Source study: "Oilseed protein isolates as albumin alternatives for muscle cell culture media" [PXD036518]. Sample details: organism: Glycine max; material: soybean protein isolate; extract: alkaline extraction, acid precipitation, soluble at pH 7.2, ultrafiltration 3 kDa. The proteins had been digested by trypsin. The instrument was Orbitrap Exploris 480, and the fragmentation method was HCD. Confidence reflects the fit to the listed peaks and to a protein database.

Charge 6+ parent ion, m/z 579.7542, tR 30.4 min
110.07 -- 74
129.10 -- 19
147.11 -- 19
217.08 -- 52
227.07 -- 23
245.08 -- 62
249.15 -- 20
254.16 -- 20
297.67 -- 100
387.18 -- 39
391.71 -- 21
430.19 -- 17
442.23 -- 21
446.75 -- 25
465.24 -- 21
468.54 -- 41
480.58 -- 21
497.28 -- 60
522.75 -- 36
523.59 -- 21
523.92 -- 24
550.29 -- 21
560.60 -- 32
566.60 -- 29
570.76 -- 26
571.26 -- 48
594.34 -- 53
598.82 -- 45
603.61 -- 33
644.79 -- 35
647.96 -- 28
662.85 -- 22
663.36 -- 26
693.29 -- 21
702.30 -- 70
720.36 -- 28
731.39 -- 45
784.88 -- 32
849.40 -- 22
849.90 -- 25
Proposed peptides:
  RPSHGKHEDDEDEDEEEDQPRPDHPPQRP | 99%
Cleavages seen: 16 of 28 | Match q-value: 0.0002 | Cleavage: one end was not made by the enzyme | Residues whose order the peaks leave open: R1-P2, S3-E8, D14-E15, R21-D23, P26-P29
Matched peaks:
110.07 -- 74 = imm. H
129.10 -- 19 = ?
147.11 -- 19 = ?
217.08 -- 52 = internal-ED-CO
227.07 -- 23 = internal-ED-H2O
245.08 -- 62 = internal-ED
249.15 -- 20 = y4++
254.16 -- 20 = b2
297.67 -- 100 = y5++
387.18 -- 39 = b10+++
391.71 -- 21 = b7-H2O++
430.19 -- 17 = b11+++
442.23 -- 21 = y11+++
446.75 -- 25 = ?
465.24 -- 21 = b8++
468.54 -- 41 = b12+++
480.58 -- 21 = y12+++
497.28 -- 60 = y4
522.75 -- 36 = b9++
523.59 -- 21 = y13+++
523.92 -- 24 = y13+++ isotope
550.29 -- 21 = y9++
560.60 -- 32 = ?
566.60 -- 29 = y14+++
570.76 -- 26 = ?
571.26 -- 48 = b10-H2O++
594.34 -- 53 = y5
598.82 -- 45 = y10++
603.61 -- 33 = ?
644.79 -- 35 = b11++
647.96 -- 28 = y16+++
662.85 -- 22 = y11++
663.36 -- 26 = ?
693.29 -- 21 = b12-H2O++
702.30 -- 70 = b12++
720.36 -- 28 = y12++
731.39 -- 45 = y6
784.88 -- 32 = y13++
849.40 -- 22 = y14++
849.90 -- 25 = y14++ isotope